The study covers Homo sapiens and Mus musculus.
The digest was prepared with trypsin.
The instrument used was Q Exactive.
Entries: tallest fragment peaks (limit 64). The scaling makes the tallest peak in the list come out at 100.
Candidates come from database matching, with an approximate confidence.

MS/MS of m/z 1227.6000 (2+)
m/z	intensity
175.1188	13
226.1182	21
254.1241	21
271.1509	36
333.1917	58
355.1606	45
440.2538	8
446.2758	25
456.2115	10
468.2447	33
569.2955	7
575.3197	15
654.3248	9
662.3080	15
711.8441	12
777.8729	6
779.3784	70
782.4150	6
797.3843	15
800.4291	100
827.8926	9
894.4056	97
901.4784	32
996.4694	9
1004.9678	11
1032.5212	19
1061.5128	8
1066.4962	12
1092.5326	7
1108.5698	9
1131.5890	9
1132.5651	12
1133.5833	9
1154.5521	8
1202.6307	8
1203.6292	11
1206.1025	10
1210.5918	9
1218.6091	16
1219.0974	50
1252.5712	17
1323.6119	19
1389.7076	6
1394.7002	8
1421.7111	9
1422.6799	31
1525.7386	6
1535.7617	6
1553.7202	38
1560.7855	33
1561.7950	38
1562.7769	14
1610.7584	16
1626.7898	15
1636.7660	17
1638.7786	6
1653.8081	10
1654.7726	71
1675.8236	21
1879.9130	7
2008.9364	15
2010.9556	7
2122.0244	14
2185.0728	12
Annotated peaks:
m/z 333.1917: y2 +WK
m/z 446.2758: y3 +L
m/z 575.3197: y4 +E
m/z 800.4291: y6 +PQ
m/z 901.4784: y7 +T
m/z 1032.5212: y8 +M
m/z 1131.5890: y9 +V
m/z 1202.6307: y10 +A
m/z 1560.7855: y13 +TAW
m/z 1675.8236: y14 +N[Deamidated]
m/z 1092.5326: y20^2
m/z 271.1509: b2 +NR
m/z 779.3784: b8
m/z 894.4056: b9 +N[Deamidated]
m/z 1066.4962: b11 +TA
m/z 1252.5712: b12 +W
m/z 1323.6119: b13 +A
m/z 662.3080: b13^2
m/z 1422.6799: b14 +V
m/z 711.8441: b14^2
m/z 1553.7202: b15 +M
m/z 1654.7726: b16 +T
m/z 827.8926: b16^2
m/z 1879.9130: b18 +PQ
m/z 2008.9364: b19 +E
m/z 1004.9678: b19^2
m/z 2122.0244: b20 +L
m/z 1061.5128: b20^2
m/z 1154.5521: b21^2 +W
m/z 782.4150: y6-H2O
m/z 254.1241: b2-NH3
m/z 1636.7660: b16-H2O
m/z 1218.6091: p-H2O^2
m/z 1219.0974: p-NH3^2
m/z 226.1182: PQ internal
m/z 355.1606: PQE internal
m/z 456.2115: TPQE internal
m/z 468.2447: PQEL internal
m/z 654.3248: PQELW internal
m/z 1203.6292: y10+i
m/z 1561.7950: y13+i
Peptide: NRPPGAADN[Deamidated]TAWAVMTPQELWK
Reliability: 99%
Runners-up: -
Calculated mass: 2453.1798 Da
Explained intensity: 83%
Bonds covered: 13 of 21
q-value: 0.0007
Order not fixed by the main ion series: N1-R2, P3-D8, T10-A11, P17-Q18